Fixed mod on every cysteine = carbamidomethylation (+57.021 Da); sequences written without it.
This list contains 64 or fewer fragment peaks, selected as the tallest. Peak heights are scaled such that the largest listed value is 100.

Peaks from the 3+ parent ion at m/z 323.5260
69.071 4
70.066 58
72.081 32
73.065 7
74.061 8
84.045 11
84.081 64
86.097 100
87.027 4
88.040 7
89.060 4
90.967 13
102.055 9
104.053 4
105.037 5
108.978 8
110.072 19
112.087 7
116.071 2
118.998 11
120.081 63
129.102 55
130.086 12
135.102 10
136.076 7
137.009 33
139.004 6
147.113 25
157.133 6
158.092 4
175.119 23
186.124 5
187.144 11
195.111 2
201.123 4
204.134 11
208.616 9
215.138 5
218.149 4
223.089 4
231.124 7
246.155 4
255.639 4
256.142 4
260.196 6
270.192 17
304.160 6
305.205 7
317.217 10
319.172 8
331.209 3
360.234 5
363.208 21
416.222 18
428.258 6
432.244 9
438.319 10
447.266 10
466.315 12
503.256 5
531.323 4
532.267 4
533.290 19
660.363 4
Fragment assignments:
175.12 → y1
319.17 → y3
416.22 → y4
208.62 → y4++
503.26 → y5
270.19 → b2
466.32 → b4
158.09 → y1-NH3
438.32 → a4
70.07 → P immonium
72.08 → V immonium
86.10 → L/I immonium
112.09 → R-NH3 immonium
Assignment: RLPVSPSGR, 0.99
Formula: C41H73N15O12
Intensity explained: 34%
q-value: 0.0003
Residues the ladder does not order: R1-L2, P3-V4, S7-G8

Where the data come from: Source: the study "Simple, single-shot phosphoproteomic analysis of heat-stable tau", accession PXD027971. The study covers Macaca mulatta and Rattus norvegicus. Digestion: trypsin. Data acquired on Q Exactive.